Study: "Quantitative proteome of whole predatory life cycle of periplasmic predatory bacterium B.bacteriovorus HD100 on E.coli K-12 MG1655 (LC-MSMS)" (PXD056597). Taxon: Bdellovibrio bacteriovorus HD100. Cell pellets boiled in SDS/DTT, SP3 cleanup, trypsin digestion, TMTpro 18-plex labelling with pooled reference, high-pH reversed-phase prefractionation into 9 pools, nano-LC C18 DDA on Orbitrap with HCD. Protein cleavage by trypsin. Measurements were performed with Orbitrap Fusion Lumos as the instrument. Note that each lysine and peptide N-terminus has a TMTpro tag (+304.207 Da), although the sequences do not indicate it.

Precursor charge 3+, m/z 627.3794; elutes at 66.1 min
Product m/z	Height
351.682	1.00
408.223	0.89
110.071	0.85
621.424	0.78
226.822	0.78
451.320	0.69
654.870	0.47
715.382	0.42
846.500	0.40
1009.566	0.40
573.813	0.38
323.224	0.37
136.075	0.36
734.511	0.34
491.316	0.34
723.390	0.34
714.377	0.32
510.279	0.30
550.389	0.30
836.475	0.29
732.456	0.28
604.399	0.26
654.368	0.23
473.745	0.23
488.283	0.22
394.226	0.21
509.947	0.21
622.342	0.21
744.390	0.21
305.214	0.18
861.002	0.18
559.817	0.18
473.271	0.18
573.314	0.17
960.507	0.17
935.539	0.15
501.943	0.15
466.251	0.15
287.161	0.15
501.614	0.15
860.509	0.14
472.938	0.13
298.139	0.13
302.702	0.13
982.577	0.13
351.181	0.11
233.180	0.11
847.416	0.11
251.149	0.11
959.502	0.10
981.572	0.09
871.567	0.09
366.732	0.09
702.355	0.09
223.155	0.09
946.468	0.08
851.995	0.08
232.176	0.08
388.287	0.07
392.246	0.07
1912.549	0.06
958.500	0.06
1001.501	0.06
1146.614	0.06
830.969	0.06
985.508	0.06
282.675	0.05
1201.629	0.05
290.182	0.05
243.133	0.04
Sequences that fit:
1. SVLQNYHIAVK (near certain, 99%)
Modifications: only the fixed ones
Calculated mass: 1879.1177 Da
Precursor mass error: -0.7 ppm
Intensity explained: 36%
Backbone bonds with an ion: 10 of 10
Taxon: Bdellovibrio bacteriovorus
Observed mass: 1879.116 Da
Matched peaks:
110.071,imm. H
136.075,imm. Y
302.702,y3-NH3^2
305.214,tag ion
392.246,b1
451.320,y1
491.316,b2
550.389,y2
573.813,b7^2
604.399,b3
621.424,y3
732.456,b4
734.511,y4
846.500,b5
871.567,y5
981.572,a6
1009.566,b6
1146.614,b7